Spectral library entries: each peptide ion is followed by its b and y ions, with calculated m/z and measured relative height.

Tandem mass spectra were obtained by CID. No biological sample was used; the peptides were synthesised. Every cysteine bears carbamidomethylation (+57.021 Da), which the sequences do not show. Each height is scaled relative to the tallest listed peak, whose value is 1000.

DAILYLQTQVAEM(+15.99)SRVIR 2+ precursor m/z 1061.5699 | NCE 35
  387.271, 40 = y3
  413.239, 60 = b4
  543.373, 50 = y4
  576.303, 117 = b5
  630.405, 96 = y5
  653.351, 67 = y11^2
  689.387, 193 = b6
  717.380, 27 = y12^2
  777.440, 200 = y6
  817.445, 57 = b7
  855.454, 55 = y14^2
  868.438, 67 = b15^2
  906.483, 84 = y7
  918.493, 203 = b8
  968.538, 171 = y16^2
  974.514, 118 = b17^2
  977.520, 239 = y8
  1004.056, 1000 = y17^2
  1046.552, 135 = b9
  1076.588, 20 = y9
  1145.620, 138 = b10
  1204.647, 54 = y10
  1216.657, 61 = b11
  1305.694, 51 = y11
  1345.700, 49 = b12
  1433.753, 65 = y12
  1492.735, 24 = b13
  1546.837, 24 = y13
  1709.900, 7 = y14
  1735.868, 10 = b15
  1834.937, 14 = b16
  1948.021, 140 = b17

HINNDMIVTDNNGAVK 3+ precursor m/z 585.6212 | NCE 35
  183.100, 18 = b3^2
  240.122, 27 = b4^2
  246.181, 14 = y2
  251.150, 13 = b2
  317.218, 12 = y3
  359.180, 35 = y7^2
  363.155, 40 = b6^2
  365.193, 18 = b3
  374.240, 18 = y4
  409.704, 92 = y8^2
  419.697, 163 = b7^2
  459.238, 277 = y9^2
  469.232, 266 = b8^2
  479.236, 22 = b4
  488.283, 43 = y5
  515.780, 39 = y10^2
  519.755, 212 = b9^2
  577.269, 1000 = b10^2
  594.263, 50 = b5
  602.326, 62 = y6
  634.290, 21 = b11^2
  638.814, 16 = y12^2
  691.312, 18 = b12^2
  717.353, 117 = y7
  719.823, 26 = b13^2
  725.304, 174 = b6
  752.857, 23 = y14^2
  755.341, 86 = b14^2
  804.875, 250 = b15^2
  809.399, 21 = y15^2
  818.400, 242 = y8
  838.388, 284 = b7
  917.469, 148 = y9
  937.456, 65 = b8
  1030.553, 16 = y10
  1038.504, 4 = b9
  1161.593, 4 = y11
  1390.663, 2 = y13

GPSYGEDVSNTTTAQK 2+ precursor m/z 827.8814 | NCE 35
  242.114, 10 = b3
  275.171, 26 = y2
  346.208, 74 = y3
  405.177, 39 = b4
  447.256, 140 = y4
  462.198, 22 = b5
  475.251, 1 = y9^2
  532.765, 4 = y10^2
  548.304, 142 = y5
  591.241, 77 = b6
  597.286, 4 = y11^2
  625.797, 16 = y12^2
  649.352, 191 = y6
  706.268, 163 = b7
  707.328, 187 = y13^2
  763.394, 253 = y7
  799.371, 34 = y15^2
  805.336, 288 = b8
  850.427, 1000 = y8
  892.368, 51 = b9
  949.495, 361 = y9
  1006.411, 34 = b10
  1064.522, 495 = y10
  1107.459, 29 = b11
  1193.564, 191 = y11
  1208.507, 49 = b12
  1250.586, 558 = y12
  1309.554, 37 = b13
  1380.591, 35 = b14
  1413.649, 91 = y13
  1500.681, 71 = y14
  1508.650, 54 = b15

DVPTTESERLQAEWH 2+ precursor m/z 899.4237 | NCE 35
  312.155, 7 = b3
  342.156, 123 = y2
  413.203, 6 = b4
  470.243, 421 = y7^2
  471.199, 150 = y3
  508.238, 2 = b9^2
  514.251, 6 = b5
  542.236, 81 = y4
  578.281, 19 = y9^2
  628.810, 4 = b11^2
  642.802, 11 = y10^2
  643.293, 9 = b6
  664.328, 15 = b12^2
  670.294, 22 = y5
  693.326, 71 = y11^2
  730.325, 16 = b7
  743.850, 42 = y12^2
  783.378, 193 = y6
  792.376, 1000 = y13^2
  821.889, 170 = b14^2
  841.910, 401 = y14^2
  859.368, 30 = b8
  939.480, 68 = y7
  1015.469, 38 = b9
  1068.522, 31 = y8
  1128.553, 57 = b10
  1155.554, 89 = y9
  1256.612, 134 = b11
  1284.597, 43 = y10
  1327.649, 479 = b12
  1385.644, 25 = y11
  1456.691, 261 = b13
  1486.692, 16 = y12
  1583.745, 21 = y13
  1642.771, 313 = b14

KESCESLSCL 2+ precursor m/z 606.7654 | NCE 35
  258.145, 33 = b2
  292.133, 375 = y2
  345.177, 39 = b3
  361.145, 40 = b6^2
  379.165, 542 = y3
  417.687, 44 = b7^2
  461.203, 112 = b8^2
  492.249, 136 = y4
  505.208, 109 = b4
  541.218, 419 = b9^2
  579.281, 306 = y5
  634.250, 306 = b5
  708.323, 68 = y6
  721.282, 190 = b6
  834.366, 1000 = b7
  868.354, 40 = y7
  921.398, 608 = b8
  955.386, 55 = y8
  1081.429, 157 = b9
  1084.429, 6 = y9

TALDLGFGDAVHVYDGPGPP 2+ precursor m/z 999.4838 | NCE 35
  367.198, 366 = y4
  401.203, 80 = b4
  424.219, 331 = y5
  514.287, 79 = b5
  539.246, 315 = y6
  554.775, 84 = y11^2
  571.309, 70 = b6
  599.299, 113 = b12^2
  612.288, 32 = y12^2
  640.799, 21 = y13^2
  702.309, 310 = y7
  714.333, 33 = y14^2
  718.377, 233 = b7
  742.844, 106 = y15^2
  775.398, 121 = b8
  787.878, 90 = b15^2
  799.386, 112 = y16^2
  801.378, 129 = y8
  856.899, 418 = y17^2
  890.425, 224 = b9
  893.426, 652 = b18^2
  913.441, 331 = y18^2
  938.437, 971 = y9
  941.952, 677 = b19^2
  961.463, 161 = b10
  1037.505, 334 = y10
  1060.531, 580 = b11
  1108.542, 198 = y11
  1197.590, 369 = b12
  1223.569, 160 = y12
  1280.591, 826 = y13
  1296.658, 552 = b13
  1427.659, 356 = y14
  1459.722, 829 = b14
  1484.680, 595 = y15
  1574.749, 1000 = b15
  1597.765, 132 = y16
  1631.770, 633 = b16
  1728.823, 45 = b17
  1785.844, 985 = b18

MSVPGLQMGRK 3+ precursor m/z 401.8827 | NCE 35
  147.113, 8 = y1
  180.621, 1 = y3^2
  219.080, 47 = b2
  246.142, 5 = y4^2
  303.214, 82 = y2
  310.171, 5 = y5^2
  318.148, 25 = b3
  360.235, 11 = y3
  366.713, 8 = y6^2
  415.201, 265 = b4
  443.750, 488 = y8^2
  472.222, 896 = b5
  491.276, 9 = y4
  493.284, 244 = y9^2
  529.268, 143 = b10^2
  536.800, 1000 = y10^2
  585.307, 2 = b6
  619.334, 10 = y5
  713.365, 2 = b7
  789.440, 1 = y7
  886.493, 5 = y8

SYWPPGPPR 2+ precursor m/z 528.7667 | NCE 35
  175.119, 45 = y1
  251.103, 138 = b2
  262.153, 39 = y5^2
  272.172, 13 = y2
  310.679, 271 = y6^2
  369.224, 33 = y3
  403.719, 1000 = y7^2
  426.246, 23 = y4
  437.182, 498 = b3
  485.251, 49 = y8^2
  523.299, 90 = y5
  534.235, 3 = b4
  620.352, 853 = y6
  631.287, 13 = b5
  688.309, 23 = b6
  785.362, 5 = b7
  806.431, 260 = y7
  882.414, 18 = b8
  969.494, 5 = y8

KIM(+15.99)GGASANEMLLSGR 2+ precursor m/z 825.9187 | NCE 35
  232.140, 5 = y2
  242.186, 11 = b2
  319.172, 91 = y3
  389.222, 51 = b3
  432.257, 972 = y4
  446.243, 28 = b4
  460.237, 30 = y8^2
  488.232, 71 = b10^2
  503.265, 71 = b5
  539.271, 82 = y10^2
  545.341, 73 = y5
  574.302, 82 = b6
  603.301, 47 = y12^2
  610.294, 58 = b12^2
  661.334, 60 = b7
  676.381, 180 = y6
  705.329, 167 = y14^2
  710.352, 138 = b14^2
  732.371, 127 = b8
  761.871, 1000 = y15^2
  805.424, 369 = y7
  846.414, 610 = b9
  919.467, 147 = y8
  975.456, 151 = b10
  990.504, 156 = y9
  1077.536, 250 = y10
  1106.497, 65 = b11
  1148.573, 124 = y11
  1205.594, 79 = y12
  1219.581, 262 = b12
  1262.616, 120 = y13
  1332.665, 44 = b13
  1409.651, 186 = y14
  1419.697, 10 = b14
  1476.719, 120 = b15
  1522.735, 228 = y15